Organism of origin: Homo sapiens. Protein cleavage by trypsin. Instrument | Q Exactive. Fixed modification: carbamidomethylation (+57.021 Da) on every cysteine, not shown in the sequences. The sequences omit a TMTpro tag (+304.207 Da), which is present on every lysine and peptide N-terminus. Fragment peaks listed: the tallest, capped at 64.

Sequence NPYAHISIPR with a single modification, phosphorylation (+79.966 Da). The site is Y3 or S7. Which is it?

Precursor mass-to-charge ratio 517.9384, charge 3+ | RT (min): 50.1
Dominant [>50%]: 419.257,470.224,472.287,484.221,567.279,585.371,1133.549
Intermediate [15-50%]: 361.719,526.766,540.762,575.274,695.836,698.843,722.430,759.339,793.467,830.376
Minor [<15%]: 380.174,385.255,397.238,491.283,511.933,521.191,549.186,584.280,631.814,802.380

Y3 is the modified position, so the peptide reads NPY[Phospho]AHISIPR. The site that agrees with y4 at 472.287, b5^2+ at 484.221 and y5 at 585.371 is Y3 and not S7.

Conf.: very strong
Matched peaks:
- 361.719: y6^2+
- 385.255: y3
- 397.238: y7^2+
- 419.257: b1
- 472.287: y4
- 484.221: b5^2+
- 511.933: parent-H2O^3+
- 540.762: b6^2+
- 549.186: internal-PY[Phospho]AH
- 567.279: y9^2+
- 575.274: b7-H2O^2+
- 584.280: b7^2+
- 585.371: y5
- 631.814: b8-H2O^2+
- 722.430: y6
- 759.339: b3
- 793.467: y7
- 802.380: a4
- 830.376: b4
- 1133.549: y9